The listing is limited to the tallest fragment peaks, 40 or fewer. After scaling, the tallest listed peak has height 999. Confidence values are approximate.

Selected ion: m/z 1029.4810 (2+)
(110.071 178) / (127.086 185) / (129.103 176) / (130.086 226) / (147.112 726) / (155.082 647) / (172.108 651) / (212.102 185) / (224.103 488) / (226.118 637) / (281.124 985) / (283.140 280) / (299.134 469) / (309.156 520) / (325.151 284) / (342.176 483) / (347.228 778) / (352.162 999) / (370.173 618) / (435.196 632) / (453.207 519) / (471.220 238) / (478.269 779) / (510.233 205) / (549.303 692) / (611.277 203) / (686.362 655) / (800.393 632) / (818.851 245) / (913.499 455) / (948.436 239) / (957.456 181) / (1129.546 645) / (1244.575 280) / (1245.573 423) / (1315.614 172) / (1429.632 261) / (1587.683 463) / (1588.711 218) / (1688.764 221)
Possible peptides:
  SGPGATGTNADSELNHAMSIK, almost certain, 99%
Molecular formula: C83H136N26O33S
Mass error: -0.5 ppm
Taxon: Neurospora crassa
Order not shown by the fragments: S1-G2, P3-G4, G7-N9, S12-E13, S19-I20
Marked peaks: 352.162: b5-18 | 281.124: b4-18 | 478.269: y4 | 347.228: y3 | 147.112: y1 | 549.303: y5 | 686.362: y6 | 155.082: internal-GP | 1129.546: y10 | 226.118: internal-PGA | 800.393: y7 | 370.173: b5 | 453.207: b6-18 | 224.103: b3-18 | 342.176: a5 | 299.134: b4 | 913.499: y8 | 1245.573: y11 isotope | 283.140: internal-GPGA | 1244.575: y11 | 948.436: y19-18^2 | 471.220: b6 | 130.086: y1-17 | 1688.764: y16 | 510.233: b7-18 | 611.277: b8-18 | 212.102: internal-GPG | 127.086: internal-GP-28 | 957.456: y19^2 | 110.071: immonium H | 129.103: y1-18 | 1315.614: y12

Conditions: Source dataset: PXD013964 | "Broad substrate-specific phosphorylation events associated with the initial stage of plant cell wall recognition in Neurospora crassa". The analysed material came from Neurospora crassa. The sample: strain: FGSC 2489; genotype: wild type; medium: Vogel's salts, pre-grown on 2% sucrose; treatment: glucomannodextrins; dose: 2 mM; time: 2 minute. Protease for the digest: trypsin. The instrument was Q Exactive.